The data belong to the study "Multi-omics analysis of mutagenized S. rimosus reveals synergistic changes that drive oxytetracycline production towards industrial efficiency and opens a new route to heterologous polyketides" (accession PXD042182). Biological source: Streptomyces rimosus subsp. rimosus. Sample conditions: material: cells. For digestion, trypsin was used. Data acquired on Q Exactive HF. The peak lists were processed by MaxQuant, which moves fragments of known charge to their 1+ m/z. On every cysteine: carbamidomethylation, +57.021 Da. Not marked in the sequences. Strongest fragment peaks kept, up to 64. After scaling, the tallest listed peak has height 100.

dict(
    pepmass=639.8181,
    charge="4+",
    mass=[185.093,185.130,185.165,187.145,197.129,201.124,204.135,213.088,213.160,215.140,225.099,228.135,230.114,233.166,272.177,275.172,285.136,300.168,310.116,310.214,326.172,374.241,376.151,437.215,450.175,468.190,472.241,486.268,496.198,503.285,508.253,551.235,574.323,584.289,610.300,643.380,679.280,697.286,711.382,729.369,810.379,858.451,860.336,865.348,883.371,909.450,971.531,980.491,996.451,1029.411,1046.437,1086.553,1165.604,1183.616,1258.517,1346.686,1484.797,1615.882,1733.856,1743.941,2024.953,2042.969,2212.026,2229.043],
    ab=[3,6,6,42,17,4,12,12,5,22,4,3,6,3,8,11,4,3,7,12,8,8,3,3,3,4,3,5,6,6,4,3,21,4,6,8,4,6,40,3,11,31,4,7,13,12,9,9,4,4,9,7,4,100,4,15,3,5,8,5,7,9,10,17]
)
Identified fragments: 204.135 [y2 +GK] | 275.172 [y3 +A] | 374.241 [y4 +V] | 503.285 [y5 +E] | 574.323 [y6 +A] | 711.382 [y7 +H] | 858.451 [y8 +F] | 971.531 [y9 +I] | 486.268 [y9++] | 1086.553 [y10 +D] | 1183.616 [y11 +P] | 1346.686 [y12 +Y] | 1733.856 [y16] | 2042.969 [y19 +GN(deam)H] | 2229.043 [y20 +W] | 215.140 [b2 +LT] | 1165.604 [y11-H2O] | 2024.953 [y19-H2O] | 2212.026 [y20-NH3] | 197.129 [b2-H2O] | 310.214 [b3-H2O] | 187.145 [a2] | 185.093 [int. PD-CO] | 213.088 [int. PD] | 225.099 [int. HS] | 228.135 [int. VAG] | 230.114 [int. TQ] | 285.136 [int. FH] | 310.116 [int. GN(deam)H] | 326.172 [int. PDI] | 376.151 [int. YPD] | 437.215 [int. HAEV] | 496.198 [int. WGN(deam)H] | 610.300 [int. PDIFH]
First choice: LTIWGN(deam)HSATQYPDIFHAEVAGK
Match confidence: moderate, 70%
Alternative assignments: LTIWGNHSATQ(deam)YPDIFHAEVAGK [very weak, 20%]
Source protein: Malate dehydrogenase (mdh1, A0ABY3Z0G5) | Location: 182-204 | Taxon: Streptomyces rimosus | Precursor neutral mass: 2555.243 Da